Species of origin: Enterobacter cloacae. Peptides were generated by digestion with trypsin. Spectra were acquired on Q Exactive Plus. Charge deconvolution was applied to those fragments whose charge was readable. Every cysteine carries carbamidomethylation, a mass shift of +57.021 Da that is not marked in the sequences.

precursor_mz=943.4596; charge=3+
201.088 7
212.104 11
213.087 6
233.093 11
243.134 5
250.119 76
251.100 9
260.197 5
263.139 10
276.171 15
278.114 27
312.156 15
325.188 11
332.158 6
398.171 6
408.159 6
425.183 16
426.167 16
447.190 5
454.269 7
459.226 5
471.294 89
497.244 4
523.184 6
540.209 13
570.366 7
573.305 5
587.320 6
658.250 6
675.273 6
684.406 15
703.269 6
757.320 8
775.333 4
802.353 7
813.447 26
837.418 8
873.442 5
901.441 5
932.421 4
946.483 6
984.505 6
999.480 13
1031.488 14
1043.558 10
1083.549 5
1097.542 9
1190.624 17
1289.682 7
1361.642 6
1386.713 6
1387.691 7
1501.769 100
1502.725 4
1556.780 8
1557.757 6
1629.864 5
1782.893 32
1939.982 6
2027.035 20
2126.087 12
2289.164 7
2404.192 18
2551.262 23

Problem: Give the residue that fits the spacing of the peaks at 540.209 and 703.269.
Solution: The observed gap, 163.060, agrees with the residue mass of tyrosine (Y), 163.063.

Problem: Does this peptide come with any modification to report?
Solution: Nope.

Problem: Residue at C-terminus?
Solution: Lysine, i.e. K.

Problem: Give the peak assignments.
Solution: 260.20 is y2; 471.29 is y4; 570.37 is y5; 684.41 is y6; 813.45 is y7; 1043.56 is y9; 1190.62 is y10; 1289.68 is y11; 1501.77 is y13; 1629.86 is y14; 1939.98 is y16; 2027.04 is y17; 2126.09 is y18; 2289.16 is y19; 2404.19 is y20; 2551.26 is y21; 278.11 is b2; 425.18 is b3; 540.21 is b4; 703.27 is b5; 454.27 is y4-NH3; 1386.71 is y12-H2O; 1387.69 is y12-NH3; 408.16 is b3-NH3; 523.18 is b4-NH3; 250.12 is a2; 675.27 is a5; 212.10 is internal PN; 213.09 is internal PD; 263.14 is internal YV; 276.17 is internal FK; 312.16 is internal PDV; 325.19 is internal PNL; 398.17 is internal SYF; 426.17 is internal YFD; 459.23 is internal PDVF; 497.24 is internal VSYF

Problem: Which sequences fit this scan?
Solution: NYFDYVSYFKPDVFVMENVPNLK
Probability correct: 99%

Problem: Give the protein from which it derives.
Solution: DNA (cytosine-5-)-methyltransferase (HWQ14_02125, A0A7H8U9X6), residues 113 to 135.

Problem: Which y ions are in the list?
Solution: y2, y4, y5, y6, y7, y9, y10, y11, y13, y14, y16, y17, y18, y19, y20 and y21.

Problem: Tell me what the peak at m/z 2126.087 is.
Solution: What appears at m/z 2126.087 is y18, namely the last 18 residues (VSYFKPDVFVMENVPNLK), charge 1+.

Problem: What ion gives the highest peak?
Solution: m/z 1501.769 is due to y13, that is, the last 13 residues (PDVFVMENVPNLK), charge 1+.